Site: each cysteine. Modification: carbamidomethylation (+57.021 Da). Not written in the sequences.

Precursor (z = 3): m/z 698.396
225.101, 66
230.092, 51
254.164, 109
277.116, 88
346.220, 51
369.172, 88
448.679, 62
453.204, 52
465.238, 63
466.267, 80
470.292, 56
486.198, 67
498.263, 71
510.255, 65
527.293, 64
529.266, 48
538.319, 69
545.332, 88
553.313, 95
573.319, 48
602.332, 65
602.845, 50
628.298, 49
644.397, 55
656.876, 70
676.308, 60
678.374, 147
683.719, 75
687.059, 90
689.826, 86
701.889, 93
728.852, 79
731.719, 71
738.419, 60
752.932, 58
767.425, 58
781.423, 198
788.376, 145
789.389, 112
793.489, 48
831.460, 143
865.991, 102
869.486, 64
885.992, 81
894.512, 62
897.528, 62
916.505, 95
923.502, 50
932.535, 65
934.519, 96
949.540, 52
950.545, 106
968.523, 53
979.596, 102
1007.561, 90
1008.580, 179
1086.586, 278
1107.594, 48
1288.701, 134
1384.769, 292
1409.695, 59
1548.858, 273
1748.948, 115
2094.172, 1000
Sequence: (+26.02)-LRGEALDLLHGSLFLSTPK
Estimated confidence: 0.70
Runners-up: something else (confidence 0.30)
Measured neutral mass: 2092.166 Da
Marked peaks:
b4-NH3	465.238
y9-H2O^2	466.267
y5	545.332
b5	553.313
y12^2	656.876
b7	781.423
b15^2	831.460
b16-H2O^2	865.991
b8	894.512
b17-H2O^2	916.505
y9	949.540
y18-H2O^2	968.523
y10	1086.586
b12	1288.701
b13-NH3	1384.769
b14	1548.858
b16	1748.948

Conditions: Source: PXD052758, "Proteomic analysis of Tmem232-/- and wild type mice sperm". The sample analysed here came from Mus musculus. Sample conditions: material: sperm from caudal epididymis; time: 8 weeks old; multiplexed genotypes: Tmem232 knockout and wild type. Protein digestion was performed with trypsin. The instrument used was timsTOF Pro. Fragment m/z values are singly charged equivalents where a charge could be assigned, and as recorded otherwise.